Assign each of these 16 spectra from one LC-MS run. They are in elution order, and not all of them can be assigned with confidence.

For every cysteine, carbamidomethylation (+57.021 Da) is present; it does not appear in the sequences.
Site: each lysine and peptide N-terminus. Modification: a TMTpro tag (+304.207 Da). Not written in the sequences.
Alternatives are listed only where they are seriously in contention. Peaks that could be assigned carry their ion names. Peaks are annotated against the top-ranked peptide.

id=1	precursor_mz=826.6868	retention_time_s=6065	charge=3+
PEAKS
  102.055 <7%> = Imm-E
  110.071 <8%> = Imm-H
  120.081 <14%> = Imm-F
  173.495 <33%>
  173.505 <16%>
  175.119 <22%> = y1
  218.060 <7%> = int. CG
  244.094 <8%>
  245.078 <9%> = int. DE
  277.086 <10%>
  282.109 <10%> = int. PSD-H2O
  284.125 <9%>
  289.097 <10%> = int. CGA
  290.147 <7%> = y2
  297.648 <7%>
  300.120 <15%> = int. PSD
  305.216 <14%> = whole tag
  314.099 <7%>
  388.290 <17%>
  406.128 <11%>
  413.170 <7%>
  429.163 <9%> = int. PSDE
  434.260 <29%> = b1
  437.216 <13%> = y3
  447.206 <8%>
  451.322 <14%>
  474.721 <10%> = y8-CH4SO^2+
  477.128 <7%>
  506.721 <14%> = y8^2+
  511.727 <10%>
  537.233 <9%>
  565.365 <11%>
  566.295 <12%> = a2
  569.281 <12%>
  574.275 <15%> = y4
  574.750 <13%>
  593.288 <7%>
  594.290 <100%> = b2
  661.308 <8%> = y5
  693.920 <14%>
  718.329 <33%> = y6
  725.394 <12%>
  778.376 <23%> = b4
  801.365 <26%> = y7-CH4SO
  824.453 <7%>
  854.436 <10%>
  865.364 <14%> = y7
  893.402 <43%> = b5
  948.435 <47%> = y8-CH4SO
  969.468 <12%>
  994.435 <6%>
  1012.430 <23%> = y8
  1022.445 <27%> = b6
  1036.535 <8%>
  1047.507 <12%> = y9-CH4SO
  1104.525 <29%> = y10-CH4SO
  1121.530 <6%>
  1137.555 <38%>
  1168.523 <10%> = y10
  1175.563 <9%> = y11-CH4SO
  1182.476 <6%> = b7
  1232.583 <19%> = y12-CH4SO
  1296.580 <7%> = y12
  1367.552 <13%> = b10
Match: ECPSDECGAGVFM(ox)GSHFDR
Match probability: 0.99
Modifications: oxidation on M13
Chemical formula: C96[13C]7H153N27[15N]2O36S3

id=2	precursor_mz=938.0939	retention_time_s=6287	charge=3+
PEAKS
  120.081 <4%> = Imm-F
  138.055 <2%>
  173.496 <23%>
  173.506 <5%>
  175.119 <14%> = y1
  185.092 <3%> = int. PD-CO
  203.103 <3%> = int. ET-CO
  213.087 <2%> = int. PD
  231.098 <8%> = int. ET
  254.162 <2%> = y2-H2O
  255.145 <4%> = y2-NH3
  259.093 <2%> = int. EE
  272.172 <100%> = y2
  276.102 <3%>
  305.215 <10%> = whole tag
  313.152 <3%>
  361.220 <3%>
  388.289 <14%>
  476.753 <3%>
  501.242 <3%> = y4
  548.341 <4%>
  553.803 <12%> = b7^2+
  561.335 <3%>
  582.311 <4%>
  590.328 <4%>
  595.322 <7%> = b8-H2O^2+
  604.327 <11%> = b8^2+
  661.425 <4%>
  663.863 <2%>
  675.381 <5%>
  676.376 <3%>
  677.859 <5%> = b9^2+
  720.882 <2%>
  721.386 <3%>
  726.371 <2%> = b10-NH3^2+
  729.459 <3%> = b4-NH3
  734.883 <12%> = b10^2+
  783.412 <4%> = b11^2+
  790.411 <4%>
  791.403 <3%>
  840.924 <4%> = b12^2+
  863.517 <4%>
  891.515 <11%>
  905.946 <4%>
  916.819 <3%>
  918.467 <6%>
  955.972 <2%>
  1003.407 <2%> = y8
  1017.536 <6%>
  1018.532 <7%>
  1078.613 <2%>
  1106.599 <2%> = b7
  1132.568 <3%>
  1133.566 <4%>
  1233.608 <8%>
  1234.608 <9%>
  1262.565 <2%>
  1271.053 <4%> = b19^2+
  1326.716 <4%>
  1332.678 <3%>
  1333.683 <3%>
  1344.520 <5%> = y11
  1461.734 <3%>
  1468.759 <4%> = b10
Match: RVSVCAETFNPDEEEEDNDPR
Match probability: 0.99
Modifications: only the fixed ones
Chemical formula: C109[13C]7H179N31[15N]2O46S

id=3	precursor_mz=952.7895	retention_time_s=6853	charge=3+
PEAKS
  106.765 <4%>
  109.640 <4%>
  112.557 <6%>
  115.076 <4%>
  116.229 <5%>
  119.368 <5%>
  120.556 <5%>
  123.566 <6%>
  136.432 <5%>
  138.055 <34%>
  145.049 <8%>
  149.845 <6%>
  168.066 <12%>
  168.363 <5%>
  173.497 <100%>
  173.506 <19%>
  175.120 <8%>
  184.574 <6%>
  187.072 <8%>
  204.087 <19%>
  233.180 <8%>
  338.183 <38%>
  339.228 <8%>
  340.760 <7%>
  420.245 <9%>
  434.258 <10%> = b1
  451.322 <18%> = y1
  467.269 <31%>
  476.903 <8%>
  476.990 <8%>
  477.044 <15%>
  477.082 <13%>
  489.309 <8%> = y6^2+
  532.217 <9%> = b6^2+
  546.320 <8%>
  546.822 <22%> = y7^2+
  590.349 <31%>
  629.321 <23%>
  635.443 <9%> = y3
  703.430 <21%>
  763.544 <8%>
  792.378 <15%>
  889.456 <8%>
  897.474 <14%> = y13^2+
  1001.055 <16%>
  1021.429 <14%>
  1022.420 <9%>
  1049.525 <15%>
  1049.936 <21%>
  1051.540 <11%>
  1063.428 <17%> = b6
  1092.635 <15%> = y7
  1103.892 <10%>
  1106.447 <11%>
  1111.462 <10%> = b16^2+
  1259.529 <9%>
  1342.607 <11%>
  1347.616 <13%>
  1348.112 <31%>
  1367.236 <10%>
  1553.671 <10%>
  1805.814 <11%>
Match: ECCHGDLLECADDRADLAK
Match probability: 0.90
Modifications: only the fixed ones
Chemical formula: C104[13C]14H192N30[15N]4O41S3

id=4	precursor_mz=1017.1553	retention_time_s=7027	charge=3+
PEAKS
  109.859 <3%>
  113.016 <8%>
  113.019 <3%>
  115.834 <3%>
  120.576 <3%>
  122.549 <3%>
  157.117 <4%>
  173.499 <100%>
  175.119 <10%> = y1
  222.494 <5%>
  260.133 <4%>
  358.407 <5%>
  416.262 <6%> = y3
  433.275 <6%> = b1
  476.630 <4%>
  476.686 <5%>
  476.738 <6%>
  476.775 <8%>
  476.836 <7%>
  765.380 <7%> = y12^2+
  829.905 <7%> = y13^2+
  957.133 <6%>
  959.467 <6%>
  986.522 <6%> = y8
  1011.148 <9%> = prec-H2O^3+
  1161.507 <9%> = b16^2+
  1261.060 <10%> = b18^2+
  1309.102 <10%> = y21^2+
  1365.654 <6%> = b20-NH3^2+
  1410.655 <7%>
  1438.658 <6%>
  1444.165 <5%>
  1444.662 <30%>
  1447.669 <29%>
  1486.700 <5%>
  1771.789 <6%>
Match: QSQQEVEEEEREEEEEAQIIQR
Match probability: 0.90
Modifications: only the fixed ones
Chemical formula: C118[13C]7H202N34[15N]2O52

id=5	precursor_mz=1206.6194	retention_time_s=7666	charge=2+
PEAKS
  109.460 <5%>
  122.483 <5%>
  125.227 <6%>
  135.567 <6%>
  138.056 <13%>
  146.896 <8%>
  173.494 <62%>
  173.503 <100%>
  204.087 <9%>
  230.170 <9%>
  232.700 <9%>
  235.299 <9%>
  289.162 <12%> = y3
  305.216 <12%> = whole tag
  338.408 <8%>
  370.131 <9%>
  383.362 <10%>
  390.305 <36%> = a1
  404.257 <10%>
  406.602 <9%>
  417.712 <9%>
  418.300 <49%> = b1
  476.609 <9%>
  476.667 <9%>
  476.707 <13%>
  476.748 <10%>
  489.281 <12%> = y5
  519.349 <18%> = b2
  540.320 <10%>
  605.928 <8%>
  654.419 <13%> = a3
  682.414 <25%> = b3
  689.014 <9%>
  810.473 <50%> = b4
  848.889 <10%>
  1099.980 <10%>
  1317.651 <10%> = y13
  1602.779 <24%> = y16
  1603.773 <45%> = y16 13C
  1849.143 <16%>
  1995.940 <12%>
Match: ITYQPSTGEGNEQTITVGGR
Match probability: 0.90
Modifications: only the fixed ones
Chemical formula: C96[13C]7H167N27[15N]2O37

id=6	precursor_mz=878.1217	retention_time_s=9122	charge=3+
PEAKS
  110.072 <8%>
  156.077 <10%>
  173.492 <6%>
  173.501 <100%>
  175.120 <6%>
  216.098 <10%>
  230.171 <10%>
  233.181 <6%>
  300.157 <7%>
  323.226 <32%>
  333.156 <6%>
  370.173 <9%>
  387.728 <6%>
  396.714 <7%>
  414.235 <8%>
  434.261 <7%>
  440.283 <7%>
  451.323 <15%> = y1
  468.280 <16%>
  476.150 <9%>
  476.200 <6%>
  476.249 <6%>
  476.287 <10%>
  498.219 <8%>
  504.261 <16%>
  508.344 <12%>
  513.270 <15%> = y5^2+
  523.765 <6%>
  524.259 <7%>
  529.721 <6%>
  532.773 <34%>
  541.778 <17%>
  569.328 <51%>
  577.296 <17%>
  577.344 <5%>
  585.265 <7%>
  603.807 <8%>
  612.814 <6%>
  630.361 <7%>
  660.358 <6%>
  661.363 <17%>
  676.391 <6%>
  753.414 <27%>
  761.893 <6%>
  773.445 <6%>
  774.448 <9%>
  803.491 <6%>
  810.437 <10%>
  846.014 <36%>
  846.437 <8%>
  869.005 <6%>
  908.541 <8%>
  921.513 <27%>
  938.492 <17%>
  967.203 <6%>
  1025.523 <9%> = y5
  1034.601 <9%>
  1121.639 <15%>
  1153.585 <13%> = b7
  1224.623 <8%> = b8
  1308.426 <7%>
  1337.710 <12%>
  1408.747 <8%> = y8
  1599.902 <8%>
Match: NVEDDYIANLRNNCWK
Match probability: 0.90
Modifications: only the fixed ones
Chemical formula: C102[13C]14H180N28[15N]4O35S

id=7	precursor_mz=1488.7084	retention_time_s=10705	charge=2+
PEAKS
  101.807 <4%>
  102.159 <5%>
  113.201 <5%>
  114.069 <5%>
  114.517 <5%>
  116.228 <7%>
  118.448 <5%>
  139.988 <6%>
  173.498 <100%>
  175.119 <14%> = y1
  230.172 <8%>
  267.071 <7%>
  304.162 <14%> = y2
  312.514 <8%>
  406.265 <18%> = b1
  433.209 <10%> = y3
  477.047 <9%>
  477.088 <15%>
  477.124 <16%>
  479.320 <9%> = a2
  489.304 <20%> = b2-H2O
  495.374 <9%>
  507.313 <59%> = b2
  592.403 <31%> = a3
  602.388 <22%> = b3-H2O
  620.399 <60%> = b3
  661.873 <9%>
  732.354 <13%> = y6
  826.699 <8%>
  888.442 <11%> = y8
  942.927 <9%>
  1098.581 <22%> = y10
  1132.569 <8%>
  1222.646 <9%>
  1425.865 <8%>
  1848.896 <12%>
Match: TTIPEEEEEEEEEPIGVAVEEER
Match probability: 0.90
Modifications: only the fixed ones
Chemical formula: C119[13C]7H199N27[15N]2O53

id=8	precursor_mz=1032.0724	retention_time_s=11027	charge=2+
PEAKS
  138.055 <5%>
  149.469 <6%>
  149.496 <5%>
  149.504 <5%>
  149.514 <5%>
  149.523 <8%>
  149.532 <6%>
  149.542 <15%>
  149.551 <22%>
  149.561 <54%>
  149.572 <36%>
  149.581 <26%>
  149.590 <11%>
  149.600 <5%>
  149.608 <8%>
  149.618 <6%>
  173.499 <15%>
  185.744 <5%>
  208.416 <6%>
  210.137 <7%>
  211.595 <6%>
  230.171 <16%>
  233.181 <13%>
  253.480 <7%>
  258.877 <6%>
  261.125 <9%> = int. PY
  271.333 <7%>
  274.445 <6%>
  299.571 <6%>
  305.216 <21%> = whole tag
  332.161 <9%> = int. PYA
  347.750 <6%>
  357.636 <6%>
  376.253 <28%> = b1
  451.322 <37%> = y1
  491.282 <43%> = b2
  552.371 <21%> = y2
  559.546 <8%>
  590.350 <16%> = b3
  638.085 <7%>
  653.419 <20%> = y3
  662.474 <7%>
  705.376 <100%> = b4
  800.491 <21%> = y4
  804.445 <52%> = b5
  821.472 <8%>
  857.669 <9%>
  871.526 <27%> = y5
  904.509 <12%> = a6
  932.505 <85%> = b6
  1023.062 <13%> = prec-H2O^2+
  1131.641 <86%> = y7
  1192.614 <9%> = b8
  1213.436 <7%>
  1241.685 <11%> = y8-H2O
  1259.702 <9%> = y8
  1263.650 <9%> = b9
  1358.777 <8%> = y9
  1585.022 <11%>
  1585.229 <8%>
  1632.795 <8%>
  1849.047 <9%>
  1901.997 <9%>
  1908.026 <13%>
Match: ADVDVQPYAFTTK
Match probability: 0.99
Modifications: only the fixed ones
Chemical formula: C82[13C]14H149N17[15N]4O28

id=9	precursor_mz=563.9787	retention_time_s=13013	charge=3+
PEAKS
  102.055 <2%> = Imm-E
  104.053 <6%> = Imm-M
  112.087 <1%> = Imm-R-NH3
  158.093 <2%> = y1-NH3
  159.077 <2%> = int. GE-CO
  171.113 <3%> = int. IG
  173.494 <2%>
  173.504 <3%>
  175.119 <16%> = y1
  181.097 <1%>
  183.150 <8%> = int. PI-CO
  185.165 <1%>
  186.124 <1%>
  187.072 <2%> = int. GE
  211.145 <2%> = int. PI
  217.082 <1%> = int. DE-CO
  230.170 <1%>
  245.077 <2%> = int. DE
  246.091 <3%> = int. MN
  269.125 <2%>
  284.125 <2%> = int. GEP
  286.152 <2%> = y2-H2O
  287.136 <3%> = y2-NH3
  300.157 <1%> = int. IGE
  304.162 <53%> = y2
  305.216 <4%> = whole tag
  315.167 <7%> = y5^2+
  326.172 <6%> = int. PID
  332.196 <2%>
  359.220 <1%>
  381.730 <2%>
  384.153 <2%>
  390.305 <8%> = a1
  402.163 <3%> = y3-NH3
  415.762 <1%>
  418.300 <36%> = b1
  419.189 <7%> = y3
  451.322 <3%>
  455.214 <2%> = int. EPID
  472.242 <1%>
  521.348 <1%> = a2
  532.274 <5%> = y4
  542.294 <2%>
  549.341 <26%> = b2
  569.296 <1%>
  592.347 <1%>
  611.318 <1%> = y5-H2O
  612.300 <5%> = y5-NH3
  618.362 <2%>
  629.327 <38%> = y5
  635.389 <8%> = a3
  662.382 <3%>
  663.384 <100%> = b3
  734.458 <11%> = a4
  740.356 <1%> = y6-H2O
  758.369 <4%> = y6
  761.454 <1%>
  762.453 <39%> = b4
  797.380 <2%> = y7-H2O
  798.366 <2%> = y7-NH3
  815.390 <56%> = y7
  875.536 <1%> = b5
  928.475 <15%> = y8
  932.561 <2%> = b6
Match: IMNVIGEPIDER
Match probability: 0.99
Modifications: only the fixed ones
Chemical formula: C67[13C]7H125N17[15N]2O23S

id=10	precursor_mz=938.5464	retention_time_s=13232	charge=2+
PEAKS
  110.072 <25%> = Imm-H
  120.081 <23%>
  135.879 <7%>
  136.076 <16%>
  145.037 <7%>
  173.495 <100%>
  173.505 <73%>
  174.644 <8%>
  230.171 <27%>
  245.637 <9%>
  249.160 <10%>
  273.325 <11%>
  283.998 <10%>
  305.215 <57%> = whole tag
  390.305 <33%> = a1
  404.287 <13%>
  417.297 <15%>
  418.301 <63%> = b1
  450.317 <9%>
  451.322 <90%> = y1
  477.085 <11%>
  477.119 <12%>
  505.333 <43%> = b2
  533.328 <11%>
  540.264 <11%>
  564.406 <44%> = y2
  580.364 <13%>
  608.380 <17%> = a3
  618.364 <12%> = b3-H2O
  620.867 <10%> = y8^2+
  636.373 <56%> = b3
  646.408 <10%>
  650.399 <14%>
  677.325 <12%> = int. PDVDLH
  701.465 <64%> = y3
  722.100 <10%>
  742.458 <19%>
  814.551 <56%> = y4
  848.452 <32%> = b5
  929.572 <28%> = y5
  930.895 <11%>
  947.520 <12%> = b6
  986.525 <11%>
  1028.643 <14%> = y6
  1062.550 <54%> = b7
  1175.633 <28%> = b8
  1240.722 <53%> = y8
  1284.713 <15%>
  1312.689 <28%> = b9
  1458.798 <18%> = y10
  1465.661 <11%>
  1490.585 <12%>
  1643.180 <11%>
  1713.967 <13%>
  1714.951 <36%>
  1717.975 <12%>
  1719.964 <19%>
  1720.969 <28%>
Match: ISMPDVDLHIK
Match probability: 0.50
Runners-up: ISMPDVDLHLK, 0.50
Leucine and isoleucine cannot be told apart here.

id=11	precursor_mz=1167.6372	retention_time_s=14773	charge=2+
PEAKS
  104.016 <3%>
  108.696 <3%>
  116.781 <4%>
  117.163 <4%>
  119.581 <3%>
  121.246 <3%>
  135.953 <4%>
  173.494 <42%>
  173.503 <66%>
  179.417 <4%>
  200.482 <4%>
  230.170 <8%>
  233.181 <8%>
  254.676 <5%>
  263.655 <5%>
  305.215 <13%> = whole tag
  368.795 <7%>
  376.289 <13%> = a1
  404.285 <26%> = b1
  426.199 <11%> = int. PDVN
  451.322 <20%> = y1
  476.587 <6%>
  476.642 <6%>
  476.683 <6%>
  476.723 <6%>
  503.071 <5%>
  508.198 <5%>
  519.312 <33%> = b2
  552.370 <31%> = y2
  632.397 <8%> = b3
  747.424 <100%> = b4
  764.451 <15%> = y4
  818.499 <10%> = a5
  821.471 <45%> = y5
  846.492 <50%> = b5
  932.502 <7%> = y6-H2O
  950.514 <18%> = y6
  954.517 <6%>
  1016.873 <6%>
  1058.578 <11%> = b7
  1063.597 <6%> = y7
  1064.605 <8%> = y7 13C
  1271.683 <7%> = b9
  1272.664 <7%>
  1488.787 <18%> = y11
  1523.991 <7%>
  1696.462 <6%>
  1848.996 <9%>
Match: VDIDVPDVNIEGPDTK
Match probability: 0.99
Modifications: only the fixed ones
Chemical formula: C90[13C]14H170N20[15N]4O35

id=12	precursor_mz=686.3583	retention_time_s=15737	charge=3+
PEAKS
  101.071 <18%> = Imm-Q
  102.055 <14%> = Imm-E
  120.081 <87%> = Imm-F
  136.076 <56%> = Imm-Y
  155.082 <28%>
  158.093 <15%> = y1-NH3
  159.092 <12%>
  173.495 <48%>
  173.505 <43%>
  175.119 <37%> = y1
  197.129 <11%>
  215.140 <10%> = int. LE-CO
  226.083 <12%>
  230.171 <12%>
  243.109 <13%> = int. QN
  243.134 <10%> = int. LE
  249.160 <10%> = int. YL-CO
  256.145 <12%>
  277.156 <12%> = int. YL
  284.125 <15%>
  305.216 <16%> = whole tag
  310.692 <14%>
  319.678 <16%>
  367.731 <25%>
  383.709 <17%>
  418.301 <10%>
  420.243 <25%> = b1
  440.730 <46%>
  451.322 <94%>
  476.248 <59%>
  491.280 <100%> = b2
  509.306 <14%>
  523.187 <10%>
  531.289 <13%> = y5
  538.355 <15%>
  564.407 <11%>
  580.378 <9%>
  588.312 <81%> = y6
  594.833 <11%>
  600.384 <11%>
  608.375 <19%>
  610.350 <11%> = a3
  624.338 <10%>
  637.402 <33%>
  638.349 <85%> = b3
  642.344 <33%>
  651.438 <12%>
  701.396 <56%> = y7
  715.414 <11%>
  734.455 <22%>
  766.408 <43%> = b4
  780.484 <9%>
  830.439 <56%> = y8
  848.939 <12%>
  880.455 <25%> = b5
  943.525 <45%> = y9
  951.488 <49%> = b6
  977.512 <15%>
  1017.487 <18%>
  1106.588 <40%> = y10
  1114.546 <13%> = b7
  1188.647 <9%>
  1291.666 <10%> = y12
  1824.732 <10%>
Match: DAFQNAYLELGGLGER
Match probability: 0.99
Modifications: only the fixed ones
Chemical formula: C85[13C]7H142N22[15N]2O29

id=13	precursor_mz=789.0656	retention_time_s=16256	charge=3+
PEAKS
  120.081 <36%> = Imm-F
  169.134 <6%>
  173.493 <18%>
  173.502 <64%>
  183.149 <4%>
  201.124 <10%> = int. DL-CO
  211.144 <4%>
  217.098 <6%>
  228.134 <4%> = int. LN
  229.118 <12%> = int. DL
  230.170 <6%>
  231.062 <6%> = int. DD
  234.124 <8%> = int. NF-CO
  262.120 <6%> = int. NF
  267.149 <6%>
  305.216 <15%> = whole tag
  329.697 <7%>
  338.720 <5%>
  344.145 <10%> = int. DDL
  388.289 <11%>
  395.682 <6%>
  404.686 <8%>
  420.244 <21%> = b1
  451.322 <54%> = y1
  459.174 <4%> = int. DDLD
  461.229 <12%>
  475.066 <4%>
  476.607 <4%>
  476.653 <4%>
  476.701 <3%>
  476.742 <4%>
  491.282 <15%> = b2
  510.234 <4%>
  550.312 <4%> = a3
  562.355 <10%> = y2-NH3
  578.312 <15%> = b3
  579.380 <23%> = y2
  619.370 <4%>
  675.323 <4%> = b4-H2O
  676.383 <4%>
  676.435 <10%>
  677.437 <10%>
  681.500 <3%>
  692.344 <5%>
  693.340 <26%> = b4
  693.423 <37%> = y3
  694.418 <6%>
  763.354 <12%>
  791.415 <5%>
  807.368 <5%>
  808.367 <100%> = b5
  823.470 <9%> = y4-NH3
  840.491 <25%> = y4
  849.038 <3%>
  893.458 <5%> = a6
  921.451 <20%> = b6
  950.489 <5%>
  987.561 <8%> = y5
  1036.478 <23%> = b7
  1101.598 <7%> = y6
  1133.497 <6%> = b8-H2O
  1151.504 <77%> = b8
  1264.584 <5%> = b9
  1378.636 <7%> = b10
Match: DASDDLDDLNFFNQK
Match probability: 0.99
Modifications: only the fixed ones
Chemical formula: C91[13C]14H159N21[15N]4O36

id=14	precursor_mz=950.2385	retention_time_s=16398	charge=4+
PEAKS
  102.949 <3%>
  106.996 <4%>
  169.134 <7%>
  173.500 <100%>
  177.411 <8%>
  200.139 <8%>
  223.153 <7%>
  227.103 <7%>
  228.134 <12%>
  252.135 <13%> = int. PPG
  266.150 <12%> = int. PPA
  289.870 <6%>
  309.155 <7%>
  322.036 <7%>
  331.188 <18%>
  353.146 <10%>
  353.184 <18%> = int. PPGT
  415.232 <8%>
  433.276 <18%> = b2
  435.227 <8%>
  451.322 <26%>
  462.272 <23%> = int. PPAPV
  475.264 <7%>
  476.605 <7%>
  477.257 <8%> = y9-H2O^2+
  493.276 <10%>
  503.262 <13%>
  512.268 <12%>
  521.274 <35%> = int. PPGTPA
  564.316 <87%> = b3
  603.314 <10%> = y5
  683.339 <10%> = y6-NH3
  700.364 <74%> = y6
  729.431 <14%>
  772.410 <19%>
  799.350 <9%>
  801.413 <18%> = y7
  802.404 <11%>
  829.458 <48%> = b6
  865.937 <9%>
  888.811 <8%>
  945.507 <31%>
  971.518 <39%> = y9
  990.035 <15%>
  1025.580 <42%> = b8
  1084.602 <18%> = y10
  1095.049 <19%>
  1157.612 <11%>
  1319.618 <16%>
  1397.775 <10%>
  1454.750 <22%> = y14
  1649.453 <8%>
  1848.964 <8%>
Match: GAMPPAPVPPGTPAPPGPATMM(ox)PDGTLGLTPPTTER
Match probability: 0.50
Runners-up: GAMPPAPVPPGTPAPPGPATM(ox)MPDGTLGLTPPTTER, 0.40
Positional isomers that this scan does not fully resolve.

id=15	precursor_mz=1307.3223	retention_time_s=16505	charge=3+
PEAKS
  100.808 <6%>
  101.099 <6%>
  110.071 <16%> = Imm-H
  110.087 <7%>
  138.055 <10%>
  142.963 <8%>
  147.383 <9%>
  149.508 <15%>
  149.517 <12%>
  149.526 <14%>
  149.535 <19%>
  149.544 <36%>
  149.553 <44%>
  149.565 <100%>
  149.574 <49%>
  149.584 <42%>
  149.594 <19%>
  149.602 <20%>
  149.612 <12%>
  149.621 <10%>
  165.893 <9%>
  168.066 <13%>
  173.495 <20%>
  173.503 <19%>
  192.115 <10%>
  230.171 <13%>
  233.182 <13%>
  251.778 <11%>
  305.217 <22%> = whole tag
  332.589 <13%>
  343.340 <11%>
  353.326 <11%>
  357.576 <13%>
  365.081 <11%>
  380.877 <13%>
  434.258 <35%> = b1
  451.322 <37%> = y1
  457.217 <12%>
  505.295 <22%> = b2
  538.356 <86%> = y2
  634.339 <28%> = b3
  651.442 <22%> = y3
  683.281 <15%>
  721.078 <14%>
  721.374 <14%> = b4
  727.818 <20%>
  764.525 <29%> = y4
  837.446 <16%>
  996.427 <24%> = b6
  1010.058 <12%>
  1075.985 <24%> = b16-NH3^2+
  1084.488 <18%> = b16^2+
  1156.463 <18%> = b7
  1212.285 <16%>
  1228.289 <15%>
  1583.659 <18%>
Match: EAESCDCLQGFQLTHSLGGGTGSGMGTLLISK
Match probability: 0.90
Modifications: only the fixed ones
Chemical formula: C153[13C]14H273N41[15N]4O56S3

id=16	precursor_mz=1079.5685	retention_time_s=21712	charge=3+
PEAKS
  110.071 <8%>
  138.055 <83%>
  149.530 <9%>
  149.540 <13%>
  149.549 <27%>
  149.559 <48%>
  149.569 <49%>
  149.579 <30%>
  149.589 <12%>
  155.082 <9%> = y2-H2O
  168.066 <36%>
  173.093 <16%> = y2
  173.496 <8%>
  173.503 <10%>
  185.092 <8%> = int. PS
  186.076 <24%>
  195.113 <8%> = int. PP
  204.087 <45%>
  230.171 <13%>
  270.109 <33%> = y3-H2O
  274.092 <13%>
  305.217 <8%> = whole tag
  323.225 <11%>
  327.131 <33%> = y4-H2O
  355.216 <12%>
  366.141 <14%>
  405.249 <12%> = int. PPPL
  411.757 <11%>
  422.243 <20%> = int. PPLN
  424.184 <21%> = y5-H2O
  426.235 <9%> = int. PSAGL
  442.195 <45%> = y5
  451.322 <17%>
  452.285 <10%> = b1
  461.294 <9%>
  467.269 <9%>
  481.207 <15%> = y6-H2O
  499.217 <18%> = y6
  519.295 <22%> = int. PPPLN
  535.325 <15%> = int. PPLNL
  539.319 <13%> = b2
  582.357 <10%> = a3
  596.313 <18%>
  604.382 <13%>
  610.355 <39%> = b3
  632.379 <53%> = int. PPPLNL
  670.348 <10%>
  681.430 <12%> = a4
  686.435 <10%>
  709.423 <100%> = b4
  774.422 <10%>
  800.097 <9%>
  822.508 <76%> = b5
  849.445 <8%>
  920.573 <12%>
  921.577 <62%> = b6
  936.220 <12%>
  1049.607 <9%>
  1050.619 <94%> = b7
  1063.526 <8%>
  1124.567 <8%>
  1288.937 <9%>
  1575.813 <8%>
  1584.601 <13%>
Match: FSAVLVEPPPLNLPSAGLSSQELSGPGDGP
Match probability: 0.90
Modifications: only the fixed ones
Chemical formula: C139[13C]7H231N33[15N]2O47

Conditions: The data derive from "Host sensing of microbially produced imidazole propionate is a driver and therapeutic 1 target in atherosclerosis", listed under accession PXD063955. Biological source: Mus musculus. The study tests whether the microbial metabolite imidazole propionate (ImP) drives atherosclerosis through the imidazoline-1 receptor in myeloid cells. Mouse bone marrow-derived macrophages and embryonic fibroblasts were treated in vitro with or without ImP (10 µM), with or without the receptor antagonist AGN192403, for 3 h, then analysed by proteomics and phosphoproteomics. For digestion, trypsin was used. Spectra were recorded on Orbitrap Fusion using HCD fragmentation.